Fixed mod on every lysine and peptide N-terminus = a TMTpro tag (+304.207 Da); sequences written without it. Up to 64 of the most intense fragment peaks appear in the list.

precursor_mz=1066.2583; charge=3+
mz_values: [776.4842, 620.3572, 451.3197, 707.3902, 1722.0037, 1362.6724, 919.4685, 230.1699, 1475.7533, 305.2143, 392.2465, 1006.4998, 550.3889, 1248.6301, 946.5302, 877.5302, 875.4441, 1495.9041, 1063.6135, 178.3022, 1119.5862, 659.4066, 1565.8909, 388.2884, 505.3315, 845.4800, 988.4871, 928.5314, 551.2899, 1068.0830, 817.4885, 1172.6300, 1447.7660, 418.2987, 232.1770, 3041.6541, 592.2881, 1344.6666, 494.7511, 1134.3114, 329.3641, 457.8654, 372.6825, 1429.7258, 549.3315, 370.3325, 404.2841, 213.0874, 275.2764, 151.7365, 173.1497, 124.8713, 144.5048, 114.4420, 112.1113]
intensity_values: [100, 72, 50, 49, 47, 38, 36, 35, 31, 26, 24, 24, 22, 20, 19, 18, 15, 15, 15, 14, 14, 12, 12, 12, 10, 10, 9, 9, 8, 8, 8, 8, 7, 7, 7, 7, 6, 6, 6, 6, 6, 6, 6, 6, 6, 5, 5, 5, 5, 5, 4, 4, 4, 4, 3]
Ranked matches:
* SIDSPDSLENIPEKWTPEVK - firm, 99%
Modifications: only the fixed ones | Formula: C125[13C]21H233N27[15N]6O45 | Calculated monoisotopic mass: 3195.7485 Da | Mass error: +1.4 ppm | Share of listed intensity explained: 75% | Cleavages seen: 16 of 19 | Neutral mass: 3195.753 Da | Order taken from the database: P5-D6, P12-E13, P17-E18
Peak labels: 213.0874 = internal-PD; 305.2143 = cleaved tag; 392.2465 = b1+; 451.3197 = y1+; 505.3315 = b2+; 550.3889 = y2+; 620.3572 = b3+; 659.4066 = internal-PEK; 707.3902 = b4+; 776.4842 = y4+; 817.4885 = internal-KWTP; 845.4800 = internal-PEKW; 877.5302 = y5+; 919.4685 = b6+; 946.5302 = internal-PEKWT; 988.4871 = b7-H2O+; 1006.4998 = b7+; 1063.6135 = y6+; 1119.5862 = b8+; 1248.6301 = b9+; 1344.6666 = b10-H2O+; 1362.6724 = b10+; 1447.7660 = a11+; 1475.7533 = b11+; 1495.9041 = y7+; 1722.0037 = y9+

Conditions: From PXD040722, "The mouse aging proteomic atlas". The origin of the sample is Mus musculus. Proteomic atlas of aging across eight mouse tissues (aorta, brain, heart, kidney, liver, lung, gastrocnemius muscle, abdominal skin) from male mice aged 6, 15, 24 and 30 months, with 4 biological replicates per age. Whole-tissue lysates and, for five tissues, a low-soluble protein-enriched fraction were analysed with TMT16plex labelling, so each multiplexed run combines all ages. Sample conditions: strain: C57BL/6J; genotype: wild type; mixed in run: ages 6, 15, 24 and 30 months. Digestion of the proteins employed trypsin. For these measurements the instrument was Orbitrap Fusion Lumos.